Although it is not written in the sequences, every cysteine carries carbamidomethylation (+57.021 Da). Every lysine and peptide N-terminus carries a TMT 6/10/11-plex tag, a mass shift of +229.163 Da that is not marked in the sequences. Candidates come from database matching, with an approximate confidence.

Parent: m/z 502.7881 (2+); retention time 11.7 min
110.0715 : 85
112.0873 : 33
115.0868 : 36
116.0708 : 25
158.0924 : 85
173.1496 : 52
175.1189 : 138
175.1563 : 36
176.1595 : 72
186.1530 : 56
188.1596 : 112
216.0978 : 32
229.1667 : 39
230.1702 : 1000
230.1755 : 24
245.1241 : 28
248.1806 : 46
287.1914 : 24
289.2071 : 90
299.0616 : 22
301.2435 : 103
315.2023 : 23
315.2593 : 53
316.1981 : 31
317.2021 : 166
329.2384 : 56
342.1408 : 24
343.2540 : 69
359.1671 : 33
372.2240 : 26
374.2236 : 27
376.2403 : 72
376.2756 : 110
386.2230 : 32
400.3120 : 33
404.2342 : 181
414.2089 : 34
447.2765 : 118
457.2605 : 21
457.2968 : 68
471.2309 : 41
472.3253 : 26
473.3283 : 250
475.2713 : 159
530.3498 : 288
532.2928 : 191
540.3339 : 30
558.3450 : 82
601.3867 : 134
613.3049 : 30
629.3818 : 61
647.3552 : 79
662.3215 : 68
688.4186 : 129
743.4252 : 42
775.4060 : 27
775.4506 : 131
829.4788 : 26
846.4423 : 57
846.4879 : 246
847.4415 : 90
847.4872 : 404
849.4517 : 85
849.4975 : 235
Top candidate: INTANSR
Confidence: 99%
Modified residues: only the fixed ones | Calculated monoisotopic mass: 1003.5613 Da | Mass error: +0.3 ppm | Bonds covered: 6 of 6 | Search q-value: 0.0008 | Organism: Homo sapiens | Neutral mass: 1003.562 Da
Fragment matches:
m/z 112.0873: immonium R-NH3
m/z 158.0924: y1-NH3
m/z 175.1189: y1
m/z 230.1702: cleaved tag
m/z 245.1241: y2-NH3
m/z 315.2593: a1
m/z 343.2540: b1
m/z 359.1671: y3-NH3
m/z 457.2968: b2
m/z 530.3498: a3
m/z 540.3339: b3-H2O
m/z 558.3450: b3
m/z 601.3867: a4
m/z 629.3818: b4
m/z 662.3215: y6
m/z 743.4252: b5

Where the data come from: Sample origin: Homo sapiens. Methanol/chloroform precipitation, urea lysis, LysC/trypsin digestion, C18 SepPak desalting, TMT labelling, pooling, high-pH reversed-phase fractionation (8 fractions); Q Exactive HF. Experimental condition: run type: fraction series; material: cells; fraction: 4. The proteins had been digested by trypsin. The mass spectrometer used was Q Exactive HF, with HCD as the fragmentation method.